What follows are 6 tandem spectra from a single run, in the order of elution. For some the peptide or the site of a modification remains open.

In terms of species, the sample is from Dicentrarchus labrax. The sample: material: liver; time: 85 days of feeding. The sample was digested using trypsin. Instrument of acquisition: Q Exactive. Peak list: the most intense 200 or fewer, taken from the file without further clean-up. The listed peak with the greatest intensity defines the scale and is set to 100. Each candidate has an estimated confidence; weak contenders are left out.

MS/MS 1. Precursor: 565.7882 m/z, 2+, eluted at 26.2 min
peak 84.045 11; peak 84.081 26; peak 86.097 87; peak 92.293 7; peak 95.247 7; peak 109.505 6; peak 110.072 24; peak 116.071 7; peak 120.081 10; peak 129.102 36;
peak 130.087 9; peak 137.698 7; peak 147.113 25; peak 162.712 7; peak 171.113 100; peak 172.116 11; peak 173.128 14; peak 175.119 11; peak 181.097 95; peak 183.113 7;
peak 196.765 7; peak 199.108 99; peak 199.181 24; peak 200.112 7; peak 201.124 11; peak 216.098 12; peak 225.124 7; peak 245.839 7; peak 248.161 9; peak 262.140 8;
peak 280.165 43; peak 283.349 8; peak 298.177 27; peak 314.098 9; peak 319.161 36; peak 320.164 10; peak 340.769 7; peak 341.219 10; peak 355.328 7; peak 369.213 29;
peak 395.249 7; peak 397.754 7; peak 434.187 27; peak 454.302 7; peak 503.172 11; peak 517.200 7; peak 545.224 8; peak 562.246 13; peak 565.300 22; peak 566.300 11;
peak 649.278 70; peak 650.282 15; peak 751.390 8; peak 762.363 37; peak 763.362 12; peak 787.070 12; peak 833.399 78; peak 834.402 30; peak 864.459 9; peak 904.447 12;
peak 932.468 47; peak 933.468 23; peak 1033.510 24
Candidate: PTVAISQDGDK (very high)
Mods: none
Calculated mass: 1129.5615 Da
Mass error: +0.3 ppm
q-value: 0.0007
From protein: Cellular retinoic acid-binding protein 1 (fabp7a, A0A8P4KRT7)
Measured neutral mass: 1129.562 Da
Annotated peaks: a(2) (171.113), b(2) (199.108), b(2)-H2O (181.097), immonium L/I (86.097), y(8) (833.399), y(6) (649.278), y(9) (932.468), b(3)-H2O (280.165), y(7) (762.363), y(3) (319.161), y(1)-H2O (129.102), y(8) 13C (834.402), b(4) (369.213), y(4) (434.187), b(3) (298.177), immonium K-NH3 (84.081), y(1) (147.113), y(10) (1033.510), y(9) 13C (933.468), y(6) 13C (650.282), int TV-CO (173.128), y(5) (562.246), int SQ (216.098), y(7) 13C (763.362), int TV (201.124), immonium Q-NH3 (84.045), a(2) 13C (172.116), a(4) (341.219), y(3) 13C (320.164), y(1)-NH3 (130.087), y(2) (262.140), y(5)-NH3 (545.224), int TV-H2O (183.113), b(2) 13C (200.112)

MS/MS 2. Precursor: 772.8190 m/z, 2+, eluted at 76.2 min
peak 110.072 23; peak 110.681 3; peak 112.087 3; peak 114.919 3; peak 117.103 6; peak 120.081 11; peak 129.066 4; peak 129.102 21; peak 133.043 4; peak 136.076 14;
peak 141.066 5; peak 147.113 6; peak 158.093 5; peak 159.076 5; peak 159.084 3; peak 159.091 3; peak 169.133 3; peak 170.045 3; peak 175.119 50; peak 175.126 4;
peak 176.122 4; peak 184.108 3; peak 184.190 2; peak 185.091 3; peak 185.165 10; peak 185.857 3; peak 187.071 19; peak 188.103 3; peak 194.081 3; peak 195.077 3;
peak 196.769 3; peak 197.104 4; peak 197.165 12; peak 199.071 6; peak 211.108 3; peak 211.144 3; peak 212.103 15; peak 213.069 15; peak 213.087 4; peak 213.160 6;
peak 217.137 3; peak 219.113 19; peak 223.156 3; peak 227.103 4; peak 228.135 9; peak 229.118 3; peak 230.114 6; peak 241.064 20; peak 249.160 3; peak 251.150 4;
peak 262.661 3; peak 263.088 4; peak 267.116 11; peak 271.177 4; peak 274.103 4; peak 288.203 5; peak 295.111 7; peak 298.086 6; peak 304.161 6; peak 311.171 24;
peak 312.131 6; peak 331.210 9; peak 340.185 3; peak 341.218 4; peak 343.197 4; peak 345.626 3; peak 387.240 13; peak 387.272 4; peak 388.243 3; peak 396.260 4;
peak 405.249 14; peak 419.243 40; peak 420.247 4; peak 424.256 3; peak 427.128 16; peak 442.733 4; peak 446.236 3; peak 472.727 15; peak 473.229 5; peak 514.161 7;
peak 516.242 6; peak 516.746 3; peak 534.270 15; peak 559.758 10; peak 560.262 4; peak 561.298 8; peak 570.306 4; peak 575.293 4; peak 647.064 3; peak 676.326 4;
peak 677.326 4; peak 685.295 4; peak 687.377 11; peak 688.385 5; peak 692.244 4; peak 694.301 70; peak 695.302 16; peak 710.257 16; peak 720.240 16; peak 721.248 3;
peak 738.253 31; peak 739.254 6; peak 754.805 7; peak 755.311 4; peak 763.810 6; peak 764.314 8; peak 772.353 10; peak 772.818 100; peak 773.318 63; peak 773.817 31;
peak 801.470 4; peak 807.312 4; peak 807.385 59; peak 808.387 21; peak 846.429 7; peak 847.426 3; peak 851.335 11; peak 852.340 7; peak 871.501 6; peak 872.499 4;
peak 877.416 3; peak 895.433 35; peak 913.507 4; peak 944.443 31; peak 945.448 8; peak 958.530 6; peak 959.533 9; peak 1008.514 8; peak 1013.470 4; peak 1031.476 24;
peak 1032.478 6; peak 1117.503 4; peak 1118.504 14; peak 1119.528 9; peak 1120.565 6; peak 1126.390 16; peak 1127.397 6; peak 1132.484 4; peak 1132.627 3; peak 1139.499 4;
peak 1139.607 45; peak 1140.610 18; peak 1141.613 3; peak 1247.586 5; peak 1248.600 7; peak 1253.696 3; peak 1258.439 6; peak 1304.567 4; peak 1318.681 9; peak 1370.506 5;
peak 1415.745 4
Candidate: C[Pyro-carbamidomethyl]PGESSHIC[Carbamidomethyl]DMIR (moderate)
Measured neutral mass: 1543.623 Da
Annotated peaks: precursor²⁺ (772.818), y(5) (694.301), precursor²⁺ 13C (773.318), y(6) (807.385), y(1) (175.119), y(3) (419.243), y(7) (944.443), precursor²⁺ 13C2 (773.817), b(7) (738.253), y(8) (1031.476), immonium H (110.072), y(6) 13C (808.387), b(2) (241.064), int GE (187.071), b(4) (427.128), b(7)-H2O (720.240), a(7) (710.257), b(10) (1126.390), y(5) 13C (695.302), y(7)²⁺ (472.727), y(4) (534.270), a(2) (213.069), y(9) (1118.504), b(8) (851.335), y(9)²⁺ (559.758), precursor-H2O²⁺ 13C (764.314), y(7) 13C (945.448), b(5) (514.161), b(8) 13C (852.340), y(8) 13C (1032.478), b(10) 13C (1127.397), y(8)²⁺ (516.242), precursor-H2O²⁺ (763.810), int SSH (312.131), b(3) (298.086), b(7) 13C (739.254), y(7)²⁺ 13C (473.229), y(2) (288.203), b(12) (1370.506), int GE-CO (159.076), y(1)-NH3 (158.093), y(3) 13C (420.247), int HI (251.150), y(9)²⁺ 13C (560.262), immonium C(cam) (133.043), int GES (274.103), y(2)-NH3 (271.177), y(11) (1304.567), y(1) 13C (176.122), y(8)-H2O (1013.470), immonium R-NH3 (112.087), y(8)²⁺ 13C (516.746), b(7)-H2O 13C (721.248), int HI-CO (223.156)

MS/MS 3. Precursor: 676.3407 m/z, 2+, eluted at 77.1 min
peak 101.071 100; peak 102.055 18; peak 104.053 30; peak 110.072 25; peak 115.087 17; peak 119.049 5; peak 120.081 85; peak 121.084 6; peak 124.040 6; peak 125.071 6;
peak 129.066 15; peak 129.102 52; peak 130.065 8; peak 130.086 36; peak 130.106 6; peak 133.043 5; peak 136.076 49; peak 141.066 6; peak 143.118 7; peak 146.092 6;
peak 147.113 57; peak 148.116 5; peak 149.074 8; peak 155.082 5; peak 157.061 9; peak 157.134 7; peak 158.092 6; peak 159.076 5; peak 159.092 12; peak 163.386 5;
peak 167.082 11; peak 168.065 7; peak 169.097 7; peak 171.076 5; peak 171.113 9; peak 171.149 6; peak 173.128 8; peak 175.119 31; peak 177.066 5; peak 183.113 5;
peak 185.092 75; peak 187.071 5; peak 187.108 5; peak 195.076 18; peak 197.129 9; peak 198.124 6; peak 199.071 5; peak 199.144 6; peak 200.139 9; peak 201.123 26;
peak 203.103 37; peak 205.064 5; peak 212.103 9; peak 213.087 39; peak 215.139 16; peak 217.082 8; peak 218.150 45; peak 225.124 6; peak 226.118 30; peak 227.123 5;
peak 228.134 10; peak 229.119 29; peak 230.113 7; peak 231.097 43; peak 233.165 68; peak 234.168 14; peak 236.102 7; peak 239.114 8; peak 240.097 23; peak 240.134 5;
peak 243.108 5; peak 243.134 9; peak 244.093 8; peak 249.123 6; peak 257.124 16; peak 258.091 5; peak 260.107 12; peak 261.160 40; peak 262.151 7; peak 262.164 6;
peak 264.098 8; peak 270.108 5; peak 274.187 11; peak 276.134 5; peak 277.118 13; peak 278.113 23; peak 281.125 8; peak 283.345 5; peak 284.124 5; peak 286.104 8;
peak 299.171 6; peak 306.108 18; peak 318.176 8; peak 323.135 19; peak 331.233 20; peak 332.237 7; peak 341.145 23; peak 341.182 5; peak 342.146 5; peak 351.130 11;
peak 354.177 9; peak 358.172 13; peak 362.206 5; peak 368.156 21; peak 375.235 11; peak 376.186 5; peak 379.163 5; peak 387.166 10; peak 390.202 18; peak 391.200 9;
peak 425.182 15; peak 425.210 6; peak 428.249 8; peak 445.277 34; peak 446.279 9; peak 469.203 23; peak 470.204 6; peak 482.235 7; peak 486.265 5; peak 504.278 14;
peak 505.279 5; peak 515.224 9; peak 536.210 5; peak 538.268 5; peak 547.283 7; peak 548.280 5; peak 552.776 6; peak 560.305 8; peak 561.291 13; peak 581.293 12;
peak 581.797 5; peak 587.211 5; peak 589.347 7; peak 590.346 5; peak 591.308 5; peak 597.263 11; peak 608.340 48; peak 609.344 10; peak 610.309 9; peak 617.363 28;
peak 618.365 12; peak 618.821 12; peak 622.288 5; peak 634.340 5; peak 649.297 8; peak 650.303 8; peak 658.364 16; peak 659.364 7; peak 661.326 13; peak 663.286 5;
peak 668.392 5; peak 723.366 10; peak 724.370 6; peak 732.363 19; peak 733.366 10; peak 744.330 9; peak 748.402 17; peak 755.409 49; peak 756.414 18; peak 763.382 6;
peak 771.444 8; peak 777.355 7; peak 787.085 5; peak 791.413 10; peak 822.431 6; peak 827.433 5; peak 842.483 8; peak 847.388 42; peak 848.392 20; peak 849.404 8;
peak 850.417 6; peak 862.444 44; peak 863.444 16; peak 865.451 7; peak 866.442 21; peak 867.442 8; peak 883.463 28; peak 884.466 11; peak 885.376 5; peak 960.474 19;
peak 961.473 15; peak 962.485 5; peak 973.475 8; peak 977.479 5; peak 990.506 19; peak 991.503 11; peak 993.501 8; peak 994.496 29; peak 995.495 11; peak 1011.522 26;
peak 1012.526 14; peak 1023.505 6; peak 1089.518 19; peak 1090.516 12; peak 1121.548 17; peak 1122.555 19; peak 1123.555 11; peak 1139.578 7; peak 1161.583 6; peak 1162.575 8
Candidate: DPQQQFYNLAK (high)
Mods: none
Calculated mass: 1350.6568 Da
Mass error: +7.4 ppm
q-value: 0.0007
Measured neutral mass: 1350.667 Da
Annotated peaks: immonium Q (101.071), immonium F (120.081), a(2) (185.092), y(1) (147.113), y(1)-H2O (129.102), immonium Y (136.076), y(6) (755.409), y(5) (608.340), y(2) (218.150), b(2) (213.087), y(1)-NH3 (130.086), y(4) (445.277), y(8)-NH3 (994.496), y(7) (883.463), y(2)-NH3 (201.123), y(8) (1011.522), b(4) (469.203), b(3) (341.145), y(7)-NH3 (866.442), y(3) (331.233), y(9)-NH3 (1122.555), b(3)-H2O (323.135), b(2)-H2O (195.076), y(6) 13C (756.414), int FYN (425.182), y(8) 13C (1012.526), y(10)²⁺ (618.821), y(8)-NH3 13C (995.495), b(5) (597.263), y(9)-NH3 13C (1123.555), y(7) 13C (884.466), y(5) 13C (609.344), y(10)-NH3²⁺ (610.309), int PQQ (354.177), y(2)-H2O (200.139), b(6) (744.330), int YNL (391.200), y(4) 13C (446.279), y(4)-NH3 (428.249), y(7)-NH3 13C (867.442), y(3) 13C (332.237), int PQQQ (482.235), y(9) (1139.578), int NLA (299.171), b(4) 13C (470.204), immonium F 13C (121.084), y(1)-H2O 13C (130.106), y(1) 13C (148.116), int FYNL (538.268), b(3) 13C (342.146), y(5)-NH3 (591.308)

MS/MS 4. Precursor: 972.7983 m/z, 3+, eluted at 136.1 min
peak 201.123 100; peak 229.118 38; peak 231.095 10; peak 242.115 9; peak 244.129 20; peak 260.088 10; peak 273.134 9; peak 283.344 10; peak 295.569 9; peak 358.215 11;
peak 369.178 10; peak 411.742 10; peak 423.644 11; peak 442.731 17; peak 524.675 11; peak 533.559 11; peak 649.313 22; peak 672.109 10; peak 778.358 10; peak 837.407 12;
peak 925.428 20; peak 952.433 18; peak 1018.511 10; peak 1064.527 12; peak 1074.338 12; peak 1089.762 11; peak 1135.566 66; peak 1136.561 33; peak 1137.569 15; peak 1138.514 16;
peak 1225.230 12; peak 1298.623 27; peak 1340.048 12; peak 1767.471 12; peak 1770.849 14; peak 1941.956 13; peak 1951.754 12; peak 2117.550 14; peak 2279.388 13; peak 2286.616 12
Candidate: DLSN[Deamidated]GTLSWAEVESKYPIFEGQETSK (high)
Mods: deamidation on N4
Calculated mass: 2915.3713 Da
Mass error: +0.6 ppm
Measured neutral mass: 2915.373 Da
Annotated peaks: a(2) (201.123), y(10) (1135.566), b(2) (229.118), y(10) 13C (1136.561), y(11) (1298.623), y(6) (649.313), y(8) (925.428), y(10) 13C2 (1137.569), y(17) (1941.956), y(18)²⁺ (1064.527), int PIF (358.215), int SN[Deamidated]G (260.088), y(7) (778.358)

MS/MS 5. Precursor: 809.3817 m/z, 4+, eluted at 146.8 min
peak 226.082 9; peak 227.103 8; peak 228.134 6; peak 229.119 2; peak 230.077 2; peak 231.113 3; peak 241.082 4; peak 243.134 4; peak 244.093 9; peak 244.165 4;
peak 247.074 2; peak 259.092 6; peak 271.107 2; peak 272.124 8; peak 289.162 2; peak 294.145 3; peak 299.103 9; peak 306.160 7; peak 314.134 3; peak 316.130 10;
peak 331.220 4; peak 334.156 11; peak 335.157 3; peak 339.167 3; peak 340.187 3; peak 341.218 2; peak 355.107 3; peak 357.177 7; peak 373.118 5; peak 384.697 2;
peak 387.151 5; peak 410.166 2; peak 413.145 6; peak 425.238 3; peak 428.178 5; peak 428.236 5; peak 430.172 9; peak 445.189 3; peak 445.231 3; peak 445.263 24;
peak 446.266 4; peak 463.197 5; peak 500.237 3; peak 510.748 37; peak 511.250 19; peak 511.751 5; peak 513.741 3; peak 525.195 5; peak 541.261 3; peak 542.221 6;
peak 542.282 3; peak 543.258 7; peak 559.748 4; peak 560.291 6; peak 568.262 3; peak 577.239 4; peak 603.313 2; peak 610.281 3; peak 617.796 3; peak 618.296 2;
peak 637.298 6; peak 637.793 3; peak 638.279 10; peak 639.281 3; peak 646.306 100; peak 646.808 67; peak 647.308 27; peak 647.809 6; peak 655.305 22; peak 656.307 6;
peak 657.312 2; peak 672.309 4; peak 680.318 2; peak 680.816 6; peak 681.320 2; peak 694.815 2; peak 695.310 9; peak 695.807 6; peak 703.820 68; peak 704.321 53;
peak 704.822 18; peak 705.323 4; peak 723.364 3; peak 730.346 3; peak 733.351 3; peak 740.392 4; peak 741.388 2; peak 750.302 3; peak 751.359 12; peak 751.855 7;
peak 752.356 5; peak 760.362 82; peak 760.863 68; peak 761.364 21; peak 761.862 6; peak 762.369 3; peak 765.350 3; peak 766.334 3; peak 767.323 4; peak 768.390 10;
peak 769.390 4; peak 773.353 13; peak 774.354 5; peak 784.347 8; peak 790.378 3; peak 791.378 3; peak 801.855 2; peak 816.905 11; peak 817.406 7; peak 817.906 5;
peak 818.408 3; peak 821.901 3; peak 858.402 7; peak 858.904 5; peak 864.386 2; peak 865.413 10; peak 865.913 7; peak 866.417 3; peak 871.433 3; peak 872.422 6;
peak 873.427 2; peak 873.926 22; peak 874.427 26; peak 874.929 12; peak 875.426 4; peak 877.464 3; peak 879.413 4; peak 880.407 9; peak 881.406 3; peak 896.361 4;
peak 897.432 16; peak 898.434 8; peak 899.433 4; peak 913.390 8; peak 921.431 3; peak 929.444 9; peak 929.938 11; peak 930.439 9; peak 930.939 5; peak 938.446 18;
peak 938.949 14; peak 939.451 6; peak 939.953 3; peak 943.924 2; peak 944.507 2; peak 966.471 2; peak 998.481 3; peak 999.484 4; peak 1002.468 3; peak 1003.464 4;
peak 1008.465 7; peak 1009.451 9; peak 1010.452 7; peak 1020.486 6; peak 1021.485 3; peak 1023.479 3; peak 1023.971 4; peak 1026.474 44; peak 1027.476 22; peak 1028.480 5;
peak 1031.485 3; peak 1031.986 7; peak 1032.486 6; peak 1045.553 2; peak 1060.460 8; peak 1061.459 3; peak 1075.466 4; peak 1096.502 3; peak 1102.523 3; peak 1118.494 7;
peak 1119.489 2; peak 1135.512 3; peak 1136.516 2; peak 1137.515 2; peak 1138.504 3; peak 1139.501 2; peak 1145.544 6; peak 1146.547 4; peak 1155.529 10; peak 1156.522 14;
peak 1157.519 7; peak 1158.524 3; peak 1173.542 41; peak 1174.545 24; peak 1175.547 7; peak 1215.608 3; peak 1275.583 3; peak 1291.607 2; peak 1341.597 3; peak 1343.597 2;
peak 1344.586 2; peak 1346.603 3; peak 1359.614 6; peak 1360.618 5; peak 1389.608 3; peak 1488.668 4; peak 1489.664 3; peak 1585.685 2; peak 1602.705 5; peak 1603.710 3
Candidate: LPESNNLEEFWENLLN[Deamidated]GVDMVTEDNRR (high); alternatively PLESNNLEEFWENLLN[Deamidated]GVDMVTEDNRR (very low)
Mods: deamidation on N16
Calculated mass: 3233.4935 Da
Mass error: +1.3 ppm
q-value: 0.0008
Measured neutral mass: 3233.498 Da
Annotated peaks for the leading candidate: y(11)²⁺ (646.306), y(13)²⁺ (760.362), y(13)²⁺ 13C (760.863), y(12)²⁺ (703.820), y(11)²⁺ 13C (646.808), y(12)²⁺ 13C (704.321), b(9) (1026.474), b(10) (1173.542), y(8)²⁺ (510.748), y(11)²⁺ 13C2 (647.308), y(15)²⁺ 13C (874.427), y(3) (445.263), b(10) 13C (1174.545), y(15)²⁺ (873.926), b(6) (655.305), b(9) 13C (1027.476), y(13)²⁺ 13C2 (761.364), y(8)²⁺ 13C (511.250), y(12)²⁺ 13C2 (704.822), y(16)²⁺ (938.446), b(8) (897.432), b(10)-NH3 (1156.522), y(16)²⁺ 13C (938.949), y(6)-NH3 (773.353), b(7)-NH3 (751.359), y(15)²⁺ 13C2 (874.929), y(14)²⁺ (816.905), int FW (334.156), y(16)-H2O²⁺ 13C (929.938), int WE (316.130), b(7) (768.390), y(15)-NH3²⁺ (865.413), b(6)-NH3 (638.279), b(10)-H2O (1155.529), y(16)-H2O²⁺ (929.444), int EN (244.093), y(12)-NH3²⁺ (695.310), y(16)-H2O²⁺ 13C2 (930.439), b(8)-NH3 (880.407), b(9)-NH3 (1009.451), int WEN (430.172), int EN-H2O (226.082), int N[Deamidated]GV (272.124), int PE (227.103), b(8) 13C (898.434), y(9)-NH3 (1118.494), y(4)-NH3 (543.258), int FW-CO (306.160), y(17)²⁺ 13C (1031.986), int NLE (357.177), b(9)-H2O (1008.465), y(15)-NH3²⁺ 13C (865.913), b(10) 13C2 (1175.547), b(9)-NH3 13C (1010.452), b(10)-NH3 13C (1157.519), y(14)²⁺ 13C (817.406), y(4) (560.291), b(11) (1359.614), b(6) 13C (656.307), y(11)²⁺ 13C3 (647.809), y(16)²⁺ 13C2 (939.451), y(12)-NH3²⁺ 13C (695.807), y(7)-NH3 (872.422), y(17)²⁺ 13C2 (1032.486), int EE (259.092), b(6)-H2O (637.298), int NL (228.134), y(8) (1020.486), int PESNN (542.221), a(10) (1145.544), y(13)²⁺ 13C3 (761.862), b(13) (1602.705), y(3)-NH3 (428.236), b(7)-NH3 13C (752.356), int N[Deamidated]GVD (387.151), y(8)²⁺ 13C2 (511.751), y(14)²⁺ 13C2 (817.906), b(11) 13C (1360.618), int PESN (428.178), b(9) 13C2 (1028.480), y(16)-H2O²⁺ 13C3 (930.939), y(6)-NH3 13C (774.354), int EFW (463.197), y(15)²⁺ 13C3 (875.426), y(5)-NH3 (672.309), y(12)²⁺ 13C3 (705.323), a(7) (740.392), y(9)-NH3²⁺ (559.748), b(12) (1488.668), a(10) 13C (1146.547), int EE-H2O (241.082), b(8) 13C2 (899.433), b(8)-H2O (879.413), b(7) 13C (769.390), y(2) (331.220), y(3) 13C (446.266), int FWEN (577.239), int LE (243.134), y(8)-NH3 (1003.464), y(12)-NH3 (1389.608), y(15)-NH3²⁺ 13C2 (866.417), b(5) (541.261), b(8)-NH3 13C (881.406), b(12) 13C (1489.664), y(17)²⁺ (1031.485), b(3) (340.187), int NLE-H2O (339.167), int PES (314.134), y(9) (1135.512), y(6) (790.378), y(7)-H2O (871.433), b(13) 13C (1603.710), y(4)-H2O (542.282), y(6) 13C (791.378), y(7)²⁺ (445.231), b(10)-NH3 13C2 (1158.524), y(9)²⁺ (568.262), int FW 13C (335.157), y(14)²⁺ 13C3 (818.408), y(10)²⁺ (617.796), a(9) (998.481), y(16)²⁺ 13C3 (939.953), y(8) 13C (1021.485), y(18)-NH3²⁺ (1096.502), int EFW-H2O (445.189), b(6)-NH3 13C (639.281), int DM (247.074), y(7)-NH3 13C (873.427), y(12)-H2O²⁺ (694.815), y(11) (1291.607), y(10)²⁺ 13C (618.296), int NLL (341.218), y(9)-NH3 13C (1119.489), int LN[Deamidated] (229.119), int DN (230.077), y(9) 13C2 (1137.515), b(13)-NH3 (1585.685), y(9) 13C (1136.516), b(6) 13C2 (657.312)

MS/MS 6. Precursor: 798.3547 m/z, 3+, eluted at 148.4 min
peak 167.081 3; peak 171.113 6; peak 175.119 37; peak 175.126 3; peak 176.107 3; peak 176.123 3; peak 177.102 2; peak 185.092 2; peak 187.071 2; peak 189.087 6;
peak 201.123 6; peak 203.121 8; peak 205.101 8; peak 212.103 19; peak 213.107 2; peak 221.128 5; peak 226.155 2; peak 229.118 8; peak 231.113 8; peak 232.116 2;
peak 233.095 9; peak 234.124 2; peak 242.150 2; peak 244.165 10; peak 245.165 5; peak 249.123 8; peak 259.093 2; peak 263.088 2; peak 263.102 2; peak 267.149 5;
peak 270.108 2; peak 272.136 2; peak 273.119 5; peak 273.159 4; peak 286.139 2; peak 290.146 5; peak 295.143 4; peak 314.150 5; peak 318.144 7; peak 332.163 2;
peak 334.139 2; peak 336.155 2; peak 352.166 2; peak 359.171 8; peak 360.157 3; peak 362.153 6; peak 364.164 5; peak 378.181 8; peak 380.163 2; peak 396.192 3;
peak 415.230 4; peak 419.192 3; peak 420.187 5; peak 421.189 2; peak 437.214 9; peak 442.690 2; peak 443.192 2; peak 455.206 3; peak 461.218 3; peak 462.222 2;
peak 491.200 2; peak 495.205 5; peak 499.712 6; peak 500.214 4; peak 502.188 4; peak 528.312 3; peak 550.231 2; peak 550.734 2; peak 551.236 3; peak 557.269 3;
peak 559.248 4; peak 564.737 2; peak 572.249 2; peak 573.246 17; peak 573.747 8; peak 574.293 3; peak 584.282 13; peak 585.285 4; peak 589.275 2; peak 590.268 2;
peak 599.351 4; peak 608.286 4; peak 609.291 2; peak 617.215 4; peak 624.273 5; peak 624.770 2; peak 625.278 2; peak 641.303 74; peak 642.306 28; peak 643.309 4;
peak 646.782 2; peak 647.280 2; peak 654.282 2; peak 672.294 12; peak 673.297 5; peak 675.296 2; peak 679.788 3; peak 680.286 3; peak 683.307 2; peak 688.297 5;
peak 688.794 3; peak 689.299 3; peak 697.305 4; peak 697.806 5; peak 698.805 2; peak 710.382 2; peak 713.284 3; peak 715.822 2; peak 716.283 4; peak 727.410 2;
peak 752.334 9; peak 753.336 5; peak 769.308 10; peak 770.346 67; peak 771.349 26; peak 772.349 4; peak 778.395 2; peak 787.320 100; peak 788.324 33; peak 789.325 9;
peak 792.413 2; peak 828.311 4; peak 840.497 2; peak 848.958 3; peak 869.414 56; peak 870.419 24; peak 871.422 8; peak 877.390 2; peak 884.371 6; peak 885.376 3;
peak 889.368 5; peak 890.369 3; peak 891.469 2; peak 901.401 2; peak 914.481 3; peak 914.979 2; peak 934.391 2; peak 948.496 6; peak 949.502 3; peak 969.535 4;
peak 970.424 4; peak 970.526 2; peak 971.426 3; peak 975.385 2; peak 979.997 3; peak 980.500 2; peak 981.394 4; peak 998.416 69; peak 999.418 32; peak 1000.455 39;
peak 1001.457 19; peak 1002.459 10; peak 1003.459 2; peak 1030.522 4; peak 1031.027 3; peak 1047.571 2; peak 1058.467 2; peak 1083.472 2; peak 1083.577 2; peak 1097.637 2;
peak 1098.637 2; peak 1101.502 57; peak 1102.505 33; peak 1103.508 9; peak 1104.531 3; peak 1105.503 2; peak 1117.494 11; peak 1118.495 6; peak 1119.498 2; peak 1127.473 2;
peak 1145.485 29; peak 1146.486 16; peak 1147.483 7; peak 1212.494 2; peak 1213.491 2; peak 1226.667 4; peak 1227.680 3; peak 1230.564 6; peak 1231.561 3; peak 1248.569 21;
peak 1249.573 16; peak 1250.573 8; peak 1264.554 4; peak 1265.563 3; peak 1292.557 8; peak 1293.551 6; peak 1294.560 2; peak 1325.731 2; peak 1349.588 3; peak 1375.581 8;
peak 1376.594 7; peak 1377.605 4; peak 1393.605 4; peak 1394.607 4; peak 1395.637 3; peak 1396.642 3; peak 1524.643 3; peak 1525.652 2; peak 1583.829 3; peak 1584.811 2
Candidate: AVDRDDDPNFFTMVEGFFDR (very high)
Mods: none
Calculated mass: 2392.0430 Da
Mass error: -0.3 ppm
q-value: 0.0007
From protein: Glutamate dehydrogenase 1, mitochondrial (LOC127361278, A0A8P4K0K0)
Measured neutral mass: 2392.042 Da
Annotated peaks: b(7) (787.320), y(5) (641.303), b(9) (998.416), y(6) (770.346), y(9) (1101.502), y(7) (869.414), y(8) (1000.455), y(1) (175.119), b(7) 13C (788.324), y(9) 13C (1102.505), b(9) 13C (999.418), b(10) (1145.485), y(5) 13C (642.306), y(6) 13C (771.349), y(7) 13C (870.419), y(10) (1248.569), int PN (212.103), y(8) 13C (1001.457), b(10)²⁺ (573.246), y(10) 13C (1249.573), b(10) 13C (1146.486), y(4) (584.282), b(6) (672.294), a(10) (1117.494), b(7)-H2O (769.308), y(8) 13C2 (1002.459), y(6)-H2O (752.334), y(9) 13C2 (1103.508), y(3) (437.214), b(7) 13C2 (789.325), int TM (233.095), int TM-CO (205.101), int PNF (359.171), b(10)²⁺ 13C (573.747), int FT (249.123), int VE (229.118), int FT-H2O (231.113), b(12)-H2O (1375.581), y(7) 13C2 (871.422), int FFT-H2O (378.181), y(10) 13C2 (1250.573), b(11) (1292.557), b(12)-H2O 13C (1376.594), b(10) 13C2 (1147.483), int VE-CO (201.123), b(8) (884.371), b(9)²⁺ (499.712), b(11) 13C (1293.551), int FTM-H2O (362.153), b(2) (171.113), a(10) 13C (1118.495), y(10)-H2O (1230.564), int FT-CO (221.128), b(6) 13C (673.297), y(2) (290.146), y(2)-NH3 (273.119), y(5)-NH3 (624.273), int FF-CO (267.149), y(3)-NH3 (420.187), b(12)-H2O²⁺ (688.297), y(6)-H2O 13C (753.336), b(12)²⁺ 13C (697.806), b(9)²⁺ 13C (500.214), b(9)-NH3 (981.394), a(11) (1264.554), int DRDD (502.188), b(12) 13C (1394.607), b(12)-H2O 13C2 (1377.605), y(6) 13C2 (772.349), y(5) 13C2 (643.309), int FF (295.143), a(9) (970.424), b(12)²⁺ (697.305), y(4) 13C (585.285), b(12) (1393.605), b(12)-H2O²⁺ 13C2 (689.299), b(8) 13C (885.376), int MVE (360.157), int FFT (396.192), a(11) 13C (1265.563), b(13) (1524.643), y(11) (1395.637), y(1) 13C (176.123), b(12)-H2O²⁺ 13C (688.794), y(11) 13C (1396.642), y(10)-H2O 13C (1231.561), a(9) 13C (971.426), b(5) (557.269), b(10)-NH3²⁺ (564.737), a(10) 13C2 (1119.498), b(8)²⁺ 13C (443.192), y(3)-NH3 13C (421.189), b(3) (286.139), y(5)-NH3 13C (625.278), b(10)-H2O (1127.473), b(8)²⁺ (442.690), b(11)²⁺ 13C (647.280), int FTM (380.163), b(13) 13C (1525.652), int EGF (334.139), int FD (263.102), int TMV (332.163), int PN 13C (213.107), int GFF (352.166), y(2)-H2O (272.136), b(6)-H2O (654.282), b(11) 13C2 (1294.560), y(8) 13C3 (1003.459), int EG (187.071), b(9)-NH3²⁺ (491.200), int FT-H2O 13C (232.116), b(11)²⁺ (646.782)